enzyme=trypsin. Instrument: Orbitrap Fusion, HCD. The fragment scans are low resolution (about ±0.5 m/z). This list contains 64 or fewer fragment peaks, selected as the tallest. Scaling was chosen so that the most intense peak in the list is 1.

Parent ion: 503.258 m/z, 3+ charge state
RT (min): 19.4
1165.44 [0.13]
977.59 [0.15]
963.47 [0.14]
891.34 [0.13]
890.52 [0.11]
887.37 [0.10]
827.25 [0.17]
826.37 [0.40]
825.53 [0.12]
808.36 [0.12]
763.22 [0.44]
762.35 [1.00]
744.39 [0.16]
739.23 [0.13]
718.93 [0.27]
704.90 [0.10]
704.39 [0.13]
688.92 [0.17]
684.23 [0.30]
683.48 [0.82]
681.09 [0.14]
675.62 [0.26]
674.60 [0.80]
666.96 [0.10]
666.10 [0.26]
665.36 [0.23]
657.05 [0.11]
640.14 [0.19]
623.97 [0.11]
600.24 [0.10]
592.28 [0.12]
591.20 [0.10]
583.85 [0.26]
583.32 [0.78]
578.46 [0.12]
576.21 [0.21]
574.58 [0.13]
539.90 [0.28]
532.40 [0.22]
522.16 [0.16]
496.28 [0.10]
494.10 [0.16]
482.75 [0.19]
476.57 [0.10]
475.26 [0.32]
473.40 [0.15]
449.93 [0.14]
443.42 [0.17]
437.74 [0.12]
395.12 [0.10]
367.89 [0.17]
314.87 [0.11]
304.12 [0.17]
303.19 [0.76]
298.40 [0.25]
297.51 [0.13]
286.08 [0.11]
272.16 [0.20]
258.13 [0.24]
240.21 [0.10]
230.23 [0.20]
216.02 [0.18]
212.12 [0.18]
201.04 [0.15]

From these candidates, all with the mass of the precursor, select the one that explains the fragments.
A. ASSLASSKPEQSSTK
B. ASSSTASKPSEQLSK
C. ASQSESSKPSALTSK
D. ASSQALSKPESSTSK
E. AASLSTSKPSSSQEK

Answer: E
Matched b and y fragment ions: 5 for A, 6 for B, 4 for C, 6 for D and 13 for E.

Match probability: 99%
Peak labels:
b3-18	212.12
b3	230.23
y2-18	258.13
y10(2+)	539.90
y5	578.46
y11(2+)	583.32
y12(2+)	640.14
y6	665.36
y13-18(2+)	674.60
y13(2+)	683.48
y14(2+)	718.93
y7	762.35
y7 isotope	763.22
y8	890.52
y9	977.59
y11	1165.44